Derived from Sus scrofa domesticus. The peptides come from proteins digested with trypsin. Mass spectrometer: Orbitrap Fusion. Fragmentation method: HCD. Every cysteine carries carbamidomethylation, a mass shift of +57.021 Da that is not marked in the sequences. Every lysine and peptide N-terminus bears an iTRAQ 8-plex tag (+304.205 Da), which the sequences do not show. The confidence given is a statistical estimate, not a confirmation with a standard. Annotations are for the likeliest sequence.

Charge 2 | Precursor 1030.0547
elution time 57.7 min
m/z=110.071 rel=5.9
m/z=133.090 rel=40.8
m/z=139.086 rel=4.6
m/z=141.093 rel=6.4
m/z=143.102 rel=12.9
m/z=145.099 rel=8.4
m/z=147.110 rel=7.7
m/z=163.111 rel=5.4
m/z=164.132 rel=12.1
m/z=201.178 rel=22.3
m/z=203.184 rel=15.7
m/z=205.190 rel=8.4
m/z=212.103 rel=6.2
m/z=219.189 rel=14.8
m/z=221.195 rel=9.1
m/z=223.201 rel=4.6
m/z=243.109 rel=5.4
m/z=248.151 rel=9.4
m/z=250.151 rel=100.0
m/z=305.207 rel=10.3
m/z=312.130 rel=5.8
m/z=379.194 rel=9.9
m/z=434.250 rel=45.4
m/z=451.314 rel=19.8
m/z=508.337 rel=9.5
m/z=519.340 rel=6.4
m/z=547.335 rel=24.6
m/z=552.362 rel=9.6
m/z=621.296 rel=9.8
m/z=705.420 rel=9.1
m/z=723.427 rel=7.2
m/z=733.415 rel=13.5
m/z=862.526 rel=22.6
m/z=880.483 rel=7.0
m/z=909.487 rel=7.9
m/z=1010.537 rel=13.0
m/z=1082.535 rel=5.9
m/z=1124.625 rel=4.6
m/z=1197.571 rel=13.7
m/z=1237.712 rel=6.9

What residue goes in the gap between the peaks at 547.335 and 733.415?
Subtraction gives 186.080, which matches the residue mass of tryptophan (W) (186.079).

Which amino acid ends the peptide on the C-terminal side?
Lysine, i.e. K.

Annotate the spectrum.
y1 +K	451.314
y2 +T	552.362
y5 +PNV	862.526
b1 +E	434.250
b2 +L	547.335
b3 +W	733.415
b4 +F	880.483
b6 +SD	1082.535
b7 +D	1197.571
a2	519.340
a3	705.420

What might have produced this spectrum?
ELWFSDDPNVTK (prob. 0.99)

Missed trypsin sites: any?
No site was missed.

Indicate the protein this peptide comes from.
Apoptosis-inducing factor 1, mitochondrial (AIFM1, A0A0B8RTX7), residues 178 to 189.

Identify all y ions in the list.
y1, y2 and y5.